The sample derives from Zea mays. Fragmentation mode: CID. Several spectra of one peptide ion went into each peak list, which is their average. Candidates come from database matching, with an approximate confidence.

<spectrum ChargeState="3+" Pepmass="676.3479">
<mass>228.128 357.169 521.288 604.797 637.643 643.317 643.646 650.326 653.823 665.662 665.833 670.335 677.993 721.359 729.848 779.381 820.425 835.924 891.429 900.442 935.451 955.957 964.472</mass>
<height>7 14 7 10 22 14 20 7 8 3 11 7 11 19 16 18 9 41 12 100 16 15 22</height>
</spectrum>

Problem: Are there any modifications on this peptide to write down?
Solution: No, there is none to report.

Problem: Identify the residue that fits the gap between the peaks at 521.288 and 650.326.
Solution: The observed gap, 129.038, agrees with the residue mass of glutamate (E), 129.043.

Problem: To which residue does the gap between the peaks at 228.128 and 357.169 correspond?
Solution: The two peaks differ by 129.041; this matches glutamate (E), residue mass 129.043.

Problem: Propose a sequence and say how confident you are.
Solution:
1. VQELVEHEKDVAESSVTK | 99%

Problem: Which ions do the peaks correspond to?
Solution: [(228.128, "b2"), (357.169, "b3"), (521.288, "y5"), (643.317, "y17+++"), (643.646, "y17+++ 13C"), (650.326, "y6"), (653.823, "b11++"), (670.335, "precursor-H2O+++"), (721.359, "y7"), (729.848, "y13++"), (779.381, "y14++"), (820.425, "y8"), (835.924, "y15++"), (891.429, "y16-H2O++"), (900.442, "y16++"), (935.451, "y9"), (955.957, "y17-NH3++"), (964.472, "b8")]